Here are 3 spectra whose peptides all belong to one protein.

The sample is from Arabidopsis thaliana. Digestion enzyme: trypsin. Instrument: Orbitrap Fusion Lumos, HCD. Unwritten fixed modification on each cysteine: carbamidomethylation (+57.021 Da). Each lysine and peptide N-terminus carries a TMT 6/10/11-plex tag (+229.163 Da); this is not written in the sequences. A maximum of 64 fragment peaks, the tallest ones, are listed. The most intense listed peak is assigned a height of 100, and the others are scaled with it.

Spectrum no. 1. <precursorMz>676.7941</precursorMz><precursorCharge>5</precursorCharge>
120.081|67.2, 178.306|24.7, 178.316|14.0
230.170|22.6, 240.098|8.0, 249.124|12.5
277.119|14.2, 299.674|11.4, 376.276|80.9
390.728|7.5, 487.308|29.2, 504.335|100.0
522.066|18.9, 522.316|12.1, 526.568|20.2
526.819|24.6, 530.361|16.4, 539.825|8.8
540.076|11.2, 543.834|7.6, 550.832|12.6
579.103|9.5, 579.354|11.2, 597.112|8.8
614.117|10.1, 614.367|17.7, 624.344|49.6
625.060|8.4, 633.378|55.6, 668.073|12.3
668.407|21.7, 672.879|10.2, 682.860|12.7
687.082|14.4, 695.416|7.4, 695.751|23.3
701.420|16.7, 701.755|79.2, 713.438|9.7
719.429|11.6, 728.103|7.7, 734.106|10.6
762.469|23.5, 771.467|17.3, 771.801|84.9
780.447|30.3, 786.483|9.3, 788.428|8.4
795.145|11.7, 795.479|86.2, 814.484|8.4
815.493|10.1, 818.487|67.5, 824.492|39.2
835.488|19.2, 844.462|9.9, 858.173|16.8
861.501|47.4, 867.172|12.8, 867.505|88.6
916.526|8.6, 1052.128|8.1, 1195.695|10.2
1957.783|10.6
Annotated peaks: 376.276 (y1); 504.335 (y2); 633.378 (y3); 780.447 (y4); 390.728 (y4^2+); 530.361 (b3^2+); 625.060 (b8^3+); 668.073 (b9^3+); 1052.128 (b10^2+); 701.755 (b10^3+); 734.106 (b11^3+); 771.801 (b12^3+); 795.479 (b13^3+); 824.492 (b14^3+); 867.505 (b15^3+); 916.526 (b16^3+); 487.308 (y2-NH3); 249.124 (EF-CO internal); 277.119 (EF internal); 120.081 (imm F); 230.170 (intact tag); 668.407 (b9^3+ 13C)
First choice: KKDETKPEETPIASEFEQK (99%)

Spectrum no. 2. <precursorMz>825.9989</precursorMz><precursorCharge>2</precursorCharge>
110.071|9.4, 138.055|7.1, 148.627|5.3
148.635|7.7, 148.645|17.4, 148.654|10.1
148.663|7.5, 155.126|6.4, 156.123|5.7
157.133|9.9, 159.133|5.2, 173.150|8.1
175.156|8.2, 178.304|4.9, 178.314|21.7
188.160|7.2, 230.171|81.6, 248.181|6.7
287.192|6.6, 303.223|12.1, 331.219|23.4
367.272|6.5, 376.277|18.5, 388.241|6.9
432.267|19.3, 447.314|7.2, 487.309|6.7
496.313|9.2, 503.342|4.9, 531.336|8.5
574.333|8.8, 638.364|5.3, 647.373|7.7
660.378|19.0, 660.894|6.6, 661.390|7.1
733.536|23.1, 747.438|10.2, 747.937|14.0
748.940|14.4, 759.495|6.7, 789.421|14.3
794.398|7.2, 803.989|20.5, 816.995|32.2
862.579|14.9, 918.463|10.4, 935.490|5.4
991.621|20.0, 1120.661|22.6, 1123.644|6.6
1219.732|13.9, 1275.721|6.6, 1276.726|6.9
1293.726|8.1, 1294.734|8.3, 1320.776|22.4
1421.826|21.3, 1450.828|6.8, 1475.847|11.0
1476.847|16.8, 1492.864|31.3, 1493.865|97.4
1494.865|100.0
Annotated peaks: 376.277 (y1); 733.536 (y2); 862.579 (y3); 991.621 (y4); 496.313 (y4^2+); 1120.661 (y5); 1219.732 (y6); 1320.776 (y7); 660.894 (y7^2+); 331.219 (b1); 432.267 (b2); 531.336 (b3); 660.378 (b4); 789.421 (b5); 918.463 (b6); 1275.721 (b7); 638.364 (b7^2+); 487.309 (y4-H2O^2+); 303.223 (a1); 503.342 (a3); 816.995 (p-H2O^2+); 230.171 (intact tag); 661.390 (y7^2+ 13C); 1276.726 (b7 13C)
First choice: TTVEEEKK (99%)

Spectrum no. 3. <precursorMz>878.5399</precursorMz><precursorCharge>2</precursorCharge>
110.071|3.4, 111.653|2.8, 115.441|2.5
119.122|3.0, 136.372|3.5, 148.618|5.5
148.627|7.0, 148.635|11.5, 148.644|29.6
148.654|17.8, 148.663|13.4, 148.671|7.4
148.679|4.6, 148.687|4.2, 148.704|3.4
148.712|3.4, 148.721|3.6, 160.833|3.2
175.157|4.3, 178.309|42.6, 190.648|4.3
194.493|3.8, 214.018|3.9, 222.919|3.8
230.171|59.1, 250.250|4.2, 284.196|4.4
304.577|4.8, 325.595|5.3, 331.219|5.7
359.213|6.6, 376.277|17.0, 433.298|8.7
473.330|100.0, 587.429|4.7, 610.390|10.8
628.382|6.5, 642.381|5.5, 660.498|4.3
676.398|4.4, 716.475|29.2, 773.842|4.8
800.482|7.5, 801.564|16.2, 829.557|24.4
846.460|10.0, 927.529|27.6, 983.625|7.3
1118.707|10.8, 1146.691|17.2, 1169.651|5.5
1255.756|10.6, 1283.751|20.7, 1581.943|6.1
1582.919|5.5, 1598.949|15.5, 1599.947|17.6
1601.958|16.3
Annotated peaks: 376.277 (y1); 473.330 (y2); 610.390 (y3); 927.529 (y6); 359.213 (b1); 716.475 (b2); 829.557 (b3); 983.625 (b5); 1146.691 (b6); 1283.751 (b7); 642.381 (b7^2+); 331.219 (a1); 801.564 (a3); 1118.707 (a6); 1255.756 (a7); 110.071 (imm H); 230.171 (intact tag)
First choice: EKLPGYHPK (99%)

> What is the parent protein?
Dehydrin ERD14 (ERD14, P42763).

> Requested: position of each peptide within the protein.
KKDETKPEETPIASEFEQK (37-55), EKLPGYHPK (166-174), TTVEEEKK (175-182).

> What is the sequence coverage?
covered=36; length=185 residues; coverage=19%